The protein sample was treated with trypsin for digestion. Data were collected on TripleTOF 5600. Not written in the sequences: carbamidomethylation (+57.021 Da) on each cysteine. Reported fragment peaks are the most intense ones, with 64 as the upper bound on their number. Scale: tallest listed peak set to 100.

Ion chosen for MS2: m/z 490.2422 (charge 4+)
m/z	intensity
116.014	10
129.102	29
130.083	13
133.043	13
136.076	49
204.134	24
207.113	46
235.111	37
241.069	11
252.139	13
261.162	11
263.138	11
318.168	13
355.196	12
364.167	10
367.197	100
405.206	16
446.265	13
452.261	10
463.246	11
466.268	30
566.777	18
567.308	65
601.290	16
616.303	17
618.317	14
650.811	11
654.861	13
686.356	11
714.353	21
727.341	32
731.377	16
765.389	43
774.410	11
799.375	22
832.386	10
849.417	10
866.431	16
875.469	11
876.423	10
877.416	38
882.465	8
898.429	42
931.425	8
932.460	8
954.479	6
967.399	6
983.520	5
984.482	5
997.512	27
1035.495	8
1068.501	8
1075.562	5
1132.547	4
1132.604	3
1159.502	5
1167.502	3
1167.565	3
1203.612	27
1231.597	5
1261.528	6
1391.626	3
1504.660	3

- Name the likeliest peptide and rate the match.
  AYVKDHYPTGVCTVYGK
Probability: 99%

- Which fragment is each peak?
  [(367.197, "y3"), (567.308, "y5"), (136.076, "Imm-Y"), (207.113, "a2"), (877.416, "b7"), (235.111, "b2"), (727.341, "y6"), (466.268, "y4"), (129.102, "y1-H2O"), (1203.612, "a11"), (204.134, "y2"), (714.353, "b6"), (566.777, "b10++"), (616.303, "b11++"), (133.043, "Imm-C(cam)"), (355.196, "int(PTGV)"), (263.138, "int(YV)"), (686.356, "a6"), (849.417, "a7"), (1231.597, "b11"), (984.482, "y9"), (1132.547, "b10"), (1391.626, "b12")]